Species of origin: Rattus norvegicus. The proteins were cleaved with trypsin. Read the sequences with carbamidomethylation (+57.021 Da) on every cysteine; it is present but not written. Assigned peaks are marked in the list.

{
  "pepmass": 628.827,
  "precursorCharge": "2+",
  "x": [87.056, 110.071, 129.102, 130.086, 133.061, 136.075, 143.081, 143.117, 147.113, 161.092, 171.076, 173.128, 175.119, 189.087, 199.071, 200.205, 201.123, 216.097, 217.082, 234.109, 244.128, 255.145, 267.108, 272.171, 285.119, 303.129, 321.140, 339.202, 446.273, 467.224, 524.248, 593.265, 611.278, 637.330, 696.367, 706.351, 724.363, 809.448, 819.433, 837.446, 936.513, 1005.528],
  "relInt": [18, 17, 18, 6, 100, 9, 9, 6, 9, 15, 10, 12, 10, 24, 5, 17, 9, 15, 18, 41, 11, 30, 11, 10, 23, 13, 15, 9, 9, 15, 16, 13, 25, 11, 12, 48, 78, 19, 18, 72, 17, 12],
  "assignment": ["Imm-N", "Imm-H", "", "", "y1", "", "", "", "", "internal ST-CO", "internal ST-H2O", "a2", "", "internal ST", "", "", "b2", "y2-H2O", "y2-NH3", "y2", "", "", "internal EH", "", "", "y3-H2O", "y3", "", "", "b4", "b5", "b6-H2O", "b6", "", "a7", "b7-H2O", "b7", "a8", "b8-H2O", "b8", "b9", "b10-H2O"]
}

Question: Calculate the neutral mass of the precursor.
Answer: 1255.639 Da [(m/z − 1.00728) × 2].

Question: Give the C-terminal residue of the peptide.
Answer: Residue: asparagine (N).

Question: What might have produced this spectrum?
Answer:
  TVEHGSLIVSTN	99%